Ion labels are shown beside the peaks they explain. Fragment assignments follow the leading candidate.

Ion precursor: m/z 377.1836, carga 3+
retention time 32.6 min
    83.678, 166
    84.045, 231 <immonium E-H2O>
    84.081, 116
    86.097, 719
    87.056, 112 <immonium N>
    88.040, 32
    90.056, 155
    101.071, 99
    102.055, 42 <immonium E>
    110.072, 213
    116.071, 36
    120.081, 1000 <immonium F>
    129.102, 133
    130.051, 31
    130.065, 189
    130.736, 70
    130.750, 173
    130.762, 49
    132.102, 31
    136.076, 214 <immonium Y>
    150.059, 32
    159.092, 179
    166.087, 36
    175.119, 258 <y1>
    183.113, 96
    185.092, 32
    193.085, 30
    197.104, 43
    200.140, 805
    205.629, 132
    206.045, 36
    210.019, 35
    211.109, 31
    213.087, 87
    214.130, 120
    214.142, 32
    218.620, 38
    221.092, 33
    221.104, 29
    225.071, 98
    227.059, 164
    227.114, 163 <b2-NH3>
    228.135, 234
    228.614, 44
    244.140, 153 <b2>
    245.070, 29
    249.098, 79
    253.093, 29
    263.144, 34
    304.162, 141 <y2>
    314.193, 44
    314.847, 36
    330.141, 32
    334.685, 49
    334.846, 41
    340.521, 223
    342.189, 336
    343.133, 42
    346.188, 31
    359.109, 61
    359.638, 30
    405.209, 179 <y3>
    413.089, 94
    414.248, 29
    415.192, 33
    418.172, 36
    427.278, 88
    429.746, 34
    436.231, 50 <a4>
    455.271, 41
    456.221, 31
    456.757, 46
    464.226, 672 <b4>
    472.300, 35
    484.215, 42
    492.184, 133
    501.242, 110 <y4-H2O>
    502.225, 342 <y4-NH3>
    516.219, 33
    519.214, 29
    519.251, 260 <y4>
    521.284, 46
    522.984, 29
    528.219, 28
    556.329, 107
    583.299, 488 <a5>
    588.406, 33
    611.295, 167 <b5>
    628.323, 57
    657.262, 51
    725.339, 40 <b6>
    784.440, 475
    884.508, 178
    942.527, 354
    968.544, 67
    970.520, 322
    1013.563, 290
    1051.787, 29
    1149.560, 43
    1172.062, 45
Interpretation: SRYGFNTER
Posterior probability: 0.99
Monoisotopic mass: 1128.5312 Da | Error: -2.0 ppm | Matched intensity: 35% | Bond coverage: 6 of 8 | Protein: Putative ATP-dependent RNA helicase DHX57 (DHX57, Q6P158) | Location: 190-198 | Precursor neutral mass: 1128.529 Da | Order not fixed by the main ion series: S1-R2, Y3-G4

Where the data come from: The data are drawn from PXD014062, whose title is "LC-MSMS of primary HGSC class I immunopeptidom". Biological source: Homo sapiens. Digestion protocol: none (no protease). Data acquired on Q Exactive HF.